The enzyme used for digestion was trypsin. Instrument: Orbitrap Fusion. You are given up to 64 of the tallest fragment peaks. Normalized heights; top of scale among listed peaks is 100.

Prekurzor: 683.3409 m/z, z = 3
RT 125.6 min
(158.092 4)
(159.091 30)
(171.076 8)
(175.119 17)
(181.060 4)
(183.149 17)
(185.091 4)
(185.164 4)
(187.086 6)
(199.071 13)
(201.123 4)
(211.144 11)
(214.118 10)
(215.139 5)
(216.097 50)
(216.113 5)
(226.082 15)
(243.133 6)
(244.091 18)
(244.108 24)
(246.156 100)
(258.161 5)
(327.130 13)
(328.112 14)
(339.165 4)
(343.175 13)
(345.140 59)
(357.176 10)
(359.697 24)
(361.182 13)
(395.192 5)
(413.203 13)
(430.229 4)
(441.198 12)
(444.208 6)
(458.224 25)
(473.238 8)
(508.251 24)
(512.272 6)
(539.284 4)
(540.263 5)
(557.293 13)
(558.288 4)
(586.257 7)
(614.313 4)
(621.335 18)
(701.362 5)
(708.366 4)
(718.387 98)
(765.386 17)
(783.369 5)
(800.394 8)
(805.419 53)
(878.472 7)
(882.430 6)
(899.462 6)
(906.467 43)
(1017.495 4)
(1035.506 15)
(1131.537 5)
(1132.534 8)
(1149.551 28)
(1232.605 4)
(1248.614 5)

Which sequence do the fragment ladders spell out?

For precursor m/z 683.3409 and charge 3+: neutral mass 2047.001 Da.

Beginning at water plus a proton (19.018), read the y ions from the C-terminus:
y1 175.119: +156.101 = R
y2 246.156: +71.037 = A
y3 361.182: +115.026 = D
y4 508.251: +147.069 = F
y5 621.335: +113.084 = L/I
y6 718.387: +97.052 = P
y7 805.419: +87.032 = S
y8 906.467: +101.048 = T
y9 1035.506: +129.039 = E
y10 1149.551: +114.045 = N
y11 1248.614: +99.063 = V
Subtract the last y ion from the whole peptide (MH+): 799.39 = unidentified residues

The b ladder begins at 1.007 (a proton) and is read from the N-terminus:
b2 216.097: +215.090 = a gap consistent with N + T, or Q + S
b3 345.140: +129.043 = E
b4 458.224: +113.084 = L/I
b5 557.293: +99.069 = V
b6 614.313: +57.020 = G
b7 800.394: +186.081 = W
b8 899.462: +99.068 = V

These singly charged ions give only part of the sequence: {215.090}ELVGWVNETSPLFDAR. Read L as L or I.

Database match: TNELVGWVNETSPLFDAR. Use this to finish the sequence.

215.090 = TN (calculated 215.091)
The peptide's calculated mass is 2047.001 Da.

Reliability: 99%
Fragment annotation: y1 (175.119), y2 (246.156), y3 (361.182), y4 (508.251), y5 (621.335), y6 (718.387), y6^2 (359.697), y7 (805.419), y8 (906.467), y9 (1035.506), y10 (1149.551), y11 (1248.614), b2 (216.097), b3 (345.140), b4 (458.224), b5 (557.293), b6 (614.313), b7 (800.394), b8 (899.462), y1-17 (158.092), y3-18 (343.175), y6-17 (701.362), y9-18 (1017.495), y10-18 (1131.537), y10-17 (1132.534), b2-17 (199.071), b3-18 (327.130), b3-17 (328.112), b4-17 (441.198), b5-18 (539.284), b5-17 (540.263), b7-17 (783.369), b8-17 (882.430), a4 (430.229), int PL-28 (183.149), int SP (185.091), int PL (211.144), int VN (214.118), int EL-28 (215.139), int GW-28 (216.113), int NE-18 (226.082), int EL (243.133), int NE (244.091), int GW (244.108), int NEL-18 (339.165), int NEL (357.176), int VNET (444.208), int PLFD (473.238), imm W (159.091)